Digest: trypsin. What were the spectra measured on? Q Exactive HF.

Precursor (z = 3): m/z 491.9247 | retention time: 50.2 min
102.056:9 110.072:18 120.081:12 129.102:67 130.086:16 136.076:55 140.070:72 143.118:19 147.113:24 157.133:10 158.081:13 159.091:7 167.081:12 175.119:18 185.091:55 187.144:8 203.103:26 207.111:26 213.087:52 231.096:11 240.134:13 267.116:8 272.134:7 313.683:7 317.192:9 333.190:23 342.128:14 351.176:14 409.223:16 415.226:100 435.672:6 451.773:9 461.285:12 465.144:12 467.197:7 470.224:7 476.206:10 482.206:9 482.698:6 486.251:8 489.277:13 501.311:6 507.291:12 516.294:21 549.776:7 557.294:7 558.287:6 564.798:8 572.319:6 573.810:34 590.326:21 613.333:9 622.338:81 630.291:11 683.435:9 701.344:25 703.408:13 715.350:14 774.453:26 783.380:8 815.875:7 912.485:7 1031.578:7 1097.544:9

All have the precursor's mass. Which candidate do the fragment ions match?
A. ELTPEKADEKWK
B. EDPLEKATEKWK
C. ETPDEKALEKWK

Choice C (ETPDEKALEKWK).

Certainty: 99%
Matched peaks: 147.113 [y1+]; 333.190 [y2+]; 461.285 [y3+]; 590.326 [y4+]; 703.408 [y5+]; 774.453 [y6+]; 451.773 [y7++]; 1031.578 [y8+]; 516.294 [y8++]; 573.810 [y9++]; 622.338 [y10++]; 415.226 [y10+++]; 231.096 [b2+]; 129.102 [y1-H2O+]; 130.086 [y1-NH3+]; 572.319 [y4-H2O+]; 507.291 [y8-H2O++]; 564.798 [y9-H2O++]; 613.333 [y10-H2O++]; 213.087 [b2-H2O+]; 102.056 [a1+]; 203.103 [a2+]; 486.251 [prec-NH3+++]; 342.128 [int PDE]; 470.224 [int PDEK]; 159.091 [imm(W)]